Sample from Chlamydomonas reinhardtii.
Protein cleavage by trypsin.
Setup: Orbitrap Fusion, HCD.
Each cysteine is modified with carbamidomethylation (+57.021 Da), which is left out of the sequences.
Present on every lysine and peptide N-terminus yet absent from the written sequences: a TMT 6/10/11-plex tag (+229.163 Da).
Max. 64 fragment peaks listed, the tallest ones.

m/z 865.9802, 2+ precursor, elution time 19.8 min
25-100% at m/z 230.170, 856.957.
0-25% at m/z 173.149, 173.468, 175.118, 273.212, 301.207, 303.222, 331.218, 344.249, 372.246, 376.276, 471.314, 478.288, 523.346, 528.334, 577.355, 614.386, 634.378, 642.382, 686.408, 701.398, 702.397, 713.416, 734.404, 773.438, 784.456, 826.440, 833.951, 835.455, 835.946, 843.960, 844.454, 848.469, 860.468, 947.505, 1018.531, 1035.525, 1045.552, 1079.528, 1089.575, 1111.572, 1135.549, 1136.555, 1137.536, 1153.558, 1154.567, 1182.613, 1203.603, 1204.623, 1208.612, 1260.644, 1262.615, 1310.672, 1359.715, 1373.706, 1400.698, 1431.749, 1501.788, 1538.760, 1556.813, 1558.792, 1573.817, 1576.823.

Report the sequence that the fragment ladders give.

Precursor m/z 865.9802, charge 2+, neutral mass 1729.946 Da.

From a start of water plus a proton (19.018), the y ions read from the C-terminal end:
y1 376.276: +357.258 = K(+229.16)
y2 523.346: +147.070 = F
y3 686.408: +163.062 = Y
y4 773.438: +87.030 = S
y5 860.468: +87.030 = S
y6 947.505: +87.037 = S
y7 1018.531: +71.026 = A
y8 1089.575: +71.044 = A
y10 1260.644: +171.069 = a gap, perhaps G + N
y11 1359.715: +99.071 = V
Mass difference, last y ion to MH+: 371.24 = maybe A + A, after taking off the terminal +229.16

Series: b; read from: N-terminus; start: a proton (1.007):
b1 301.207: +300.200 = A with the terminal +229.16
b2 372.246: +71.039 = A
b3 471.314: +99.068 = V
b4 528.334: +57.020 = G
b5 642.382: +114.048 = N
b6 713.416: +71.034 = A
b7 784.456: +71.040 = A
b? 1045.552: +261.096 = a gap, perhaps C(+57.02) + T, or F + N, or M(+15.99) + N
b? 1208.612: +163.060 = Y
End of the b ladder to MH+ - H2O: 504.33 = a gap, perhaps F + K(+229.16)

It matches AAVGNAASSSYFK, which is 1729.940 Da by calculation.

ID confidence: very high, 99%
What each peak is: {"376.276": "y1", "523.346": "y2", "686.408": "y3", "773.438": "y4", "860.468": "y5", "947.505": "y6", "1018.531": "y7", "1089.575": "y8", "1260.644": "y10", "1359.715": "y11", "301.207": "b1", "372.246": "b2", "471.314": "b3", "528.334": "b4", "642.382": "b5", "713.416": "b6", "784.456": "b7", "1045.552": "b10", "1208.612": "b11", "273.212": "a1", "344.249": "a2", "614.386": "a5", "230.170": "tag ion"}